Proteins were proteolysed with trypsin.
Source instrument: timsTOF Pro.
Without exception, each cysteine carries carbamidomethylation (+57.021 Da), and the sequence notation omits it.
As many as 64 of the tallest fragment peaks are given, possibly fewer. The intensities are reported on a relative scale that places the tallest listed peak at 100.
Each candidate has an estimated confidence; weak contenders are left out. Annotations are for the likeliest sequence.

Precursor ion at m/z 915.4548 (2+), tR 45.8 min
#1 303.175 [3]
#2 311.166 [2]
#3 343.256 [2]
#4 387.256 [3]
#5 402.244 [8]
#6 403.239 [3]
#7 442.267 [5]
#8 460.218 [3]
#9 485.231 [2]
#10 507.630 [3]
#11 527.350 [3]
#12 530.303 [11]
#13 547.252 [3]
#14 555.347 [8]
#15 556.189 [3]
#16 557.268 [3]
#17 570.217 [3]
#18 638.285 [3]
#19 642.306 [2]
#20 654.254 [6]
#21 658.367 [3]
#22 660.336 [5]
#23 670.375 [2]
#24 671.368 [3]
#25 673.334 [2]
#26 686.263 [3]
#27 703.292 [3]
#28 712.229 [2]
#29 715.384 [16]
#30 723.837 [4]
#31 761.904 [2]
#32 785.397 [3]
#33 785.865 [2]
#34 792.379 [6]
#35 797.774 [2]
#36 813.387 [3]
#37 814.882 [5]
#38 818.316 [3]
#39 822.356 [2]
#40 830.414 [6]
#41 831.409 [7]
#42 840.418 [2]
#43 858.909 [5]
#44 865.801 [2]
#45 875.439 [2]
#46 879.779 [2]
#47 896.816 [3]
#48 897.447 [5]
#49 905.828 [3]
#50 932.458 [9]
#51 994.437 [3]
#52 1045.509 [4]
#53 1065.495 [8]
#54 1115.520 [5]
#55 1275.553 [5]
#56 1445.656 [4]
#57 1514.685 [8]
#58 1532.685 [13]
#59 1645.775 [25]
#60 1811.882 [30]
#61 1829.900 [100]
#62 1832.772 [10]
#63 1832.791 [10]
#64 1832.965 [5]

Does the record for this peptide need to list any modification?
No, nothing to report.

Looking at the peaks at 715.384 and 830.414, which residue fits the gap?
Gap: 115.030 | Match: aspartate (D) | Residue mass: 115.027

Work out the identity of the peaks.
303.175 y2 +QR | 402.244 y3 +V | 530.303 y4 +Q | 658.367 y5 +Q | 715.384 y6 +G | 830.414 y7 +D | 1045.509 y9 +NT | 1275.553 y11 +DD | 638.285 y11^2 | 1445.656 y13 +GL | 1532.685 y14 +S | 1645.775 y15 +I | 858.909 y16^2 +A | 442.267 b5 | 555.347 b6 +L | 670.375 b7 +D | 785.397 b8 +D | 1115.520 b11 +NTD | 813.387 y7-NH3 | 1514.685 y14-H2O | 814.882 y15-NH3^2 | 527.350 a6 | 1829.900 precursor

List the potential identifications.
LAISGLDDNTDGQQVQR
Reliability: almost certain

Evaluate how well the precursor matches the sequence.
Taking 915.4530 as the calculated m/z, the error equals +1.9 ppm.

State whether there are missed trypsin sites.
None present.

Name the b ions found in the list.
b5, b6, b7, b8 and b11.

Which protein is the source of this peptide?
C3/C5 convertase (F1DRC4, Oncorhynchus mykiss), residues 227 to 243 (shared; other genes: 4).